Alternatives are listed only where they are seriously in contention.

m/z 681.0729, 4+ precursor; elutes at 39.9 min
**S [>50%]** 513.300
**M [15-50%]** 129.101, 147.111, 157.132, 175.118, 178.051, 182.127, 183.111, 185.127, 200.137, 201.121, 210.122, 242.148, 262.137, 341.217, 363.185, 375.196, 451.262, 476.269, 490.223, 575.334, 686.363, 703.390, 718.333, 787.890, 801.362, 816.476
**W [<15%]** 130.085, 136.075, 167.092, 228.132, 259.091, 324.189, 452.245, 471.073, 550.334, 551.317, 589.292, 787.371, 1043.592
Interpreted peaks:
m/z 175.118: y1 +R
m/z 375.196: y3 +AE
m/z 490.223: y4 +D
m/z 589.292: y5 +V
m/z 718.333: y6 +E
m/z 185.127: b2 +AI
m/z 157.132: a2
m/z 136.075: imm. Y
Sequences that fit:
1. AIEEIGKYH[Carbamidomethyl]PTYNPSVM[Oxidation]EVDAER (unlikely, 10%)
2. [Carbamidomethyl]-AIEEIGKYHPTYNPSVM[Oxidation]EVDAER (unlikely, 10%)
3. AIEEIGK[Carbamidomethyl]YHPTYNPSVM[Oxidation]EVDAER (unlikely, 10%)
4. something unlisted (likely, 70%)
Same sequence; the site is what is uncertain.
Measured neutral mass: 2720.262 Da

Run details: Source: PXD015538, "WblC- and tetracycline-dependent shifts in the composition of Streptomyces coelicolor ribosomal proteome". Sample origin: Streptomyces coelicolor A3(2). Recorded for this sample: strain: A3(2); material: 70S ribosome fraction; genotype: wblC deletion mutant; treatment: tetracycline; dose: 0.25 µg/ml; time: 2 h. Proteins were cut into peptides with trypsin. MS/MS on Q Exactive, fragmentation by HCD.